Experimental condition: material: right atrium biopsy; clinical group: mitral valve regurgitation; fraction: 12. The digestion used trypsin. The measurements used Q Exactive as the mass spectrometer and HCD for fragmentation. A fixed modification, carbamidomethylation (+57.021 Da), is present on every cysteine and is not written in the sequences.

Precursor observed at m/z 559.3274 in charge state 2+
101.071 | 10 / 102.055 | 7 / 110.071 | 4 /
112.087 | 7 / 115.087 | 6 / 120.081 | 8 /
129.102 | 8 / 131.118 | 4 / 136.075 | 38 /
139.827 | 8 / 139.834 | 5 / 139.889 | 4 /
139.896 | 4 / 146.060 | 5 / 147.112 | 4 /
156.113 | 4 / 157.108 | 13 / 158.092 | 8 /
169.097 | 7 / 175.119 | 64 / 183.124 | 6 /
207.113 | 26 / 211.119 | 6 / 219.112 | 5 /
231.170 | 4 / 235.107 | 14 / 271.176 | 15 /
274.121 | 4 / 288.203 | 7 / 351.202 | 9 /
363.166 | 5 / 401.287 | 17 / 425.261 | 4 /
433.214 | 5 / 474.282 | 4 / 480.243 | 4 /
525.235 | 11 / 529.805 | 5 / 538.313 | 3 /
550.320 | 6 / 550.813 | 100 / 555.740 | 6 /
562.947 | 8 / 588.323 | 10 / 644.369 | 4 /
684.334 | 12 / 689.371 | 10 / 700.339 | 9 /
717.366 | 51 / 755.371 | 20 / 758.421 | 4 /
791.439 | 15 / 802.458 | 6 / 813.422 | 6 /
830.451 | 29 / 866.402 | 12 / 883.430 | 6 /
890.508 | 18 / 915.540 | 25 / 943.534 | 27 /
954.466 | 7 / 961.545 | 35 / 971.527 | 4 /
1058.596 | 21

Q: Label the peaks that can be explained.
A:
175.12 → y1
288.20 → y2
401.29 → y3
644.37 → y5
791.44 → y6
890.51 → y7
961.55 → y8
474.28 → b4
588.32 → b5
717.37 → b6
830.45 → b7
943.53 → b8
157.11 → y1-H2O
158.09 → y1-NH3
271.18 → y2-NH3
211.12 → b2-NH3
700.34 → b6-NH3
813.42 → b7-NH3
689.37 → a6
802.46 → a7
915.54 → a8
550.32 → prec-H2O(2+)
550.81 → prec-NH3(2+)
102.06 → E immonium
112.09 → R-NH3 immonium
120.08 → F immonium

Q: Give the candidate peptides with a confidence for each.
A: RAVFNEILR (0.99)

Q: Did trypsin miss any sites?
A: The chain stayed uncut after R1, which makes 1.

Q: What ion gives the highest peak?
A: Identity of m/z 550.813: prec-NH3(2+) - the whole peptide after loss of ammonia.

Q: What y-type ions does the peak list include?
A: y1, y2, y3, y5, y6, y7 and y8.

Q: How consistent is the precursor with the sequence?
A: The theoretical m/z is 559.3275, which gives an error of -0.1 ppm.